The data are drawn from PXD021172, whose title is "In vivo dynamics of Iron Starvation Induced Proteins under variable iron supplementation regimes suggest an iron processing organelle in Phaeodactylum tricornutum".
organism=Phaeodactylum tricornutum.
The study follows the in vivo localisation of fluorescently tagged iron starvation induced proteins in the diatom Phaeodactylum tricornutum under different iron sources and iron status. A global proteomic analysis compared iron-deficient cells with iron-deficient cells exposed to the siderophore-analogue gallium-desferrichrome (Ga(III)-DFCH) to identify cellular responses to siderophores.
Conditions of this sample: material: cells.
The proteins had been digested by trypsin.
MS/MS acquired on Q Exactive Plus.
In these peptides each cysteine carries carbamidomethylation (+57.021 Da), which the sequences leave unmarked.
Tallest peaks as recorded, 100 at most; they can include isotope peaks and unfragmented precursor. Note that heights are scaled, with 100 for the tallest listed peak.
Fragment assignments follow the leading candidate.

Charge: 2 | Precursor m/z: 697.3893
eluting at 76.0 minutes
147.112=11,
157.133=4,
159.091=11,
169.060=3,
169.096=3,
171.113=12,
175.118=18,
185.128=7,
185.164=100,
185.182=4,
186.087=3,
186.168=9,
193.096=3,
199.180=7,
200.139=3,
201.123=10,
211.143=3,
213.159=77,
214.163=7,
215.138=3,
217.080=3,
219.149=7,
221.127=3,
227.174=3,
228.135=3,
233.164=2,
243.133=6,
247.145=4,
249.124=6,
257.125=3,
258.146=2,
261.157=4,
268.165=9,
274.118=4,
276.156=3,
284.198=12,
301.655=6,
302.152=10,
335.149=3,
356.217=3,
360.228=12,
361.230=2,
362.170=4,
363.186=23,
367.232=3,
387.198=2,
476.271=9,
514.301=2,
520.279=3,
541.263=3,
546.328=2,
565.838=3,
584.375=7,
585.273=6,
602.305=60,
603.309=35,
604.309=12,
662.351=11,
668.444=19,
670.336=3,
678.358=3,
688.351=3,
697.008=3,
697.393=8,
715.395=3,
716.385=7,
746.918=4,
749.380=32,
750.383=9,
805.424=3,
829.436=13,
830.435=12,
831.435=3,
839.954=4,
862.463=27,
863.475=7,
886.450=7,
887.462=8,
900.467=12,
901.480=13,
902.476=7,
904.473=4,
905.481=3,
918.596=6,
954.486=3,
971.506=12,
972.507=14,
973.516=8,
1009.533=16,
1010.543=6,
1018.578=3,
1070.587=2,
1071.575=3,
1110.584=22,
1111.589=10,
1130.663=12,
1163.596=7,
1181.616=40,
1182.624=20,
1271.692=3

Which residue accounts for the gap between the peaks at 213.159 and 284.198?
The gap equals 71.039 and corresponds to alanine (A), which has a residue mass of 71.037.

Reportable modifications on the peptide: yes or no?
The answer is no.

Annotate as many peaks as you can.
147.11 y(1); 276.16 y(2); 363.19 y(3); 476.27 y(4); 662.35 y(5); 749.38 y(6); 862.46 y(7); 1009.53 y(8); 1110.58 y(9); 1181.62 y(10); 213.16 b(2); 284.20 b(3); 258.15 y(2)-H2O; 1163.60 y(10)-H2O; 367.23 b(4)-H2O; 514.30 b(5)-H2O; 185.16 a(2); 697.39 parent++; 157.13 internal LA-CO; 185.13 internal LA; 201.12 internal IS; 217.08 internal SE; 221.13 internal TF-CO; 233.16 internal FI-CO; 249.12 internal TF; 261.16 internal FI; 274.12 internal SW; 159.09 W immonium; 186.17 a(2) M+1; 214.16 b(2) M+1; 750.38 y(6) M+1; 1010.54 y(8) M+1; 1111.59 y(9) M+1; 1182.62 y(10) M+1

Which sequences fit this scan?
VLATFISWLSEK, 0.99
Likely co-fragmented peptide: LVFVDSGVSLVAANLPAVCR, 3+, precursor 696.38. Ions: 175.12 y(1); 335.15 y(2); 360.23 b(3); 602.31 y(5); 715.40 y(6); 829.44 y(7); 900.47 y(8); 904.47 b(9); 971.51 y(9)